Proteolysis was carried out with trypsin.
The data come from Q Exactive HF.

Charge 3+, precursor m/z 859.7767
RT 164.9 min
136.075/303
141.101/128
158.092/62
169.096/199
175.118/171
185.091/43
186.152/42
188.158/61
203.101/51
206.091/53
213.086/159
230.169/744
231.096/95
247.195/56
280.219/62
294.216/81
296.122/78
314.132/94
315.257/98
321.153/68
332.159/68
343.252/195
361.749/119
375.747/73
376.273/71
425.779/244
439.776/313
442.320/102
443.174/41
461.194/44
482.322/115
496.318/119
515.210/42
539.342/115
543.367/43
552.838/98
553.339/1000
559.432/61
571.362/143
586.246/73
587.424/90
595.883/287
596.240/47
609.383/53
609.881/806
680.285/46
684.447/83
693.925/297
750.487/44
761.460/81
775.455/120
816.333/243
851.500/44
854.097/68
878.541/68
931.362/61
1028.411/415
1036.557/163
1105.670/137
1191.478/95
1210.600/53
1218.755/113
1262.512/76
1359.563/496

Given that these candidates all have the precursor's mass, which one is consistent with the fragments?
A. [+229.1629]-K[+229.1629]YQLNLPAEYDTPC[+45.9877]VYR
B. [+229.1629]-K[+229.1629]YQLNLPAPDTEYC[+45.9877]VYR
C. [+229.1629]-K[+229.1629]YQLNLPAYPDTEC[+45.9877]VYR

It's C: [+229.1629]-K[+229.1629]YQLNLPAYPDTEC[+45.9877]VYR.

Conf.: 0.99
Ions assigned: 553.339 [b5^2]; 609.881 [b6^2]; 230.169 [whole tag]; 1359.563 [y11]; 1028.411 [y8]; 439.776 [b3^2]; 136.075 [imm(Y)]; 693.925 [b8^2]; 816.333 [y6]; 169.096 [internal-PA]; 175.118 [y1]; 213.086 [internal-PD]; 1105.670 [b5]; 141.101 [internal-PA-CO]; 775.455 [b9^2]; 496.318 [b4^2]; 1218.755 [b6]; 1191.478 [y9]; 231.096 [internal-TE]; 314.132 [internal-PDT]; 587.424 [b1]; 294.216 [b1^2]; 296.122 [internal-PDT-H2O]; 1262.512 [y10]; 586.246 [y4]; 375.747 [b2^2]; 878.541 [b3]; 332.159 [internal-PAY]; 854.097 [parent-NH3^3]; 321.153 [y2-NH3]; 158.092 [y1-NH3]; 559.432 [a1]; 931.362 [y7]; 203.101 [internal-TE-CO]; 596.240 [y9^2]; 680.285 [y11^2]; 750.487 [b2]; 185.091 [internal-PD-CO]; 443.174 [internal-PDTE]